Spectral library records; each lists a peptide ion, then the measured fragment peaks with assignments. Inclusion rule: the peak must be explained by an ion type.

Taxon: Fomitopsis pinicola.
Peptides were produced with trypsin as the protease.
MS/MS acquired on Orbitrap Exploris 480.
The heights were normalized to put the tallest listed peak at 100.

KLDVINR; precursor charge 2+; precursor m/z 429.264
158.093:7 [y1-NH3];175.119:29 [y1];272.135:13 [y2-NH3];402.247:16 [y3];420.749:12 [precursor-NH3(2+)];501.315:41 [y4];616.340:100 [y5];729.426:86 [y6]
Confidence: 99%

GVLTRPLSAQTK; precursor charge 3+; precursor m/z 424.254
129.102:100 [a2];130.086:9 [y1-NH3];147.113:14 [y1];157.097:15 [b2];248.161:11 [y2];371.239:4 [LTR internal];501.290:20 [y9(2+)];534.293:3 [y5];
548.827:8 [y10-H2O(2+)];557.832:41 [y10(2+)];744.421:4 [y7]
Confidence: 99%

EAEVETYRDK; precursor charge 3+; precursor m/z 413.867
129.102:84 [y1-H2O];130.086:42 [y1-NH3];136.076:54 [immonium Y];147.113:75 [y1];173.092:33 [a2];183.077:72 [b2-H2O];201.088:20 [b2];201.124:96 [EV-CO internal];
211.109:26 [EV-H2O internal];229.119:29 [EV internal];291.157:12 [y4(2+)];341.680:34 [y5(2+)];397.197:97 [y6-H2O(2+)];406.199:37 [y6(2+)];418.243:19 [y3];455.736:42 [y7(2+)];
511.248:67 [y8-H2O(2+)];581.306:46 [y4];664.338:15 [y5-H2O];682.352:100 [y5];793.390:18 [y6-H2O];811.398:63 [y6]
Confidence: 99%

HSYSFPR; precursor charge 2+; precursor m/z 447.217
120.081:10 [immonium F];158.093:11 [y1-NH3];175.119:12 [y1];197.103:13 [a2];207.089:7 [b2-H2O];225.098:34 [b2];255.145:31 [y2-NH3];272.171:9 [y2];
438.211:28 [precursor-H2O(2+)];506.272:20 [y4];669.337:43 [y5];756.366:100 [y6]
Confidence: 99%

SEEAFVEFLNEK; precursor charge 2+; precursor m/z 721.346
120.081:64 [immonium F];129.102:63 [y1-H2O];147.112:29 [y1];189.087:57 [a2];217.082:100 [b2];346.124:41 [b3];390.197:27 [y3];417.164:25 [b4];
650.348:20 [y5];779.396:29 [y6];878.470:23 [y7];1025.534:32 [y8]
Confidence: 99%